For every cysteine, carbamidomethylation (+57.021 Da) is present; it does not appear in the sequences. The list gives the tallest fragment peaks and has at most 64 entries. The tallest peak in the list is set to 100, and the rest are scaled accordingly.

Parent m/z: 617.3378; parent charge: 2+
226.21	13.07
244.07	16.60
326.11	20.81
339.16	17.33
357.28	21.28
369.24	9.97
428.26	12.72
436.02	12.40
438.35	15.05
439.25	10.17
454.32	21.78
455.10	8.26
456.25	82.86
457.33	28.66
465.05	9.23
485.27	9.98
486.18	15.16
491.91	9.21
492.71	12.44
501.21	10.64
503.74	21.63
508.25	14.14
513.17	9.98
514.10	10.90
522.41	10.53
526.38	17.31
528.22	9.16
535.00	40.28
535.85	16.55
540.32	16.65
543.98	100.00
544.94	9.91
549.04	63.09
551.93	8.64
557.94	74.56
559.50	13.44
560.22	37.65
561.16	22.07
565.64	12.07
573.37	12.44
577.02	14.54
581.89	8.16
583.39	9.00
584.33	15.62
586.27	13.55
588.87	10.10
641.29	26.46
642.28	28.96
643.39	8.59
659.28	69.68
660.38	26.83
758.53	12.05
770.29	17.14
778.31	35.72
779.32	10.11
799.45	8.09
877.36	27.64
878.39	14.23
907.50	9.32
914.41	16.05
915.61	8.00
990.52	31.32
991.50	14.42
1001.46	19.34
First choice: DKLVKNTDSIT
Estimated probability: 99%
Mods: none | Monoisotopic mass: 1232.6612 Da | Precursor mass error: -0.1 ppm | Bonds covered: 9 of 10 | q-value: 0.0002 | Protein match: Phenylalanine--tRNA ligase alpha subunit (frs2, O42870) | Protein positions: 123-133 | Protein's organism: Schizosaccharomyces pombe | Residues the ladder does not order: N6-T7
Annotated peaks:
mz,ion
244.07,b2
339.16,b3-H2O
357.28,b3
428.26,a4
456.25,b4
457.33,b4 isotope
557.94,b10++
560.22,y10++
584.33,b5
778.31,y7
779.32,y7 isotope
799.45,b7
877.36,y8
878.39,y8 isotope
914.41,b8
990.52,y9
991.50,y9 isotope
1001.46,b9

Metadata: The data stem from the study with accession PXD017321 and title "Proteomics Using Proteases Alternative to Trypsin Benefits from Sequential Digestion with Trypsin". The biological source of the sample is Schizosaccharomyces pombe OY26. Sample conditions: strain: oy26; material: whole cell lysate; extract: in-gel digest with AspN. Proteins were subjected to digestion with Asp-N. Fragmentation: CID; instrument: LTQ Orbitrap Elite. Fragments were measured at unit resolution, so match them within 0.5 m/z.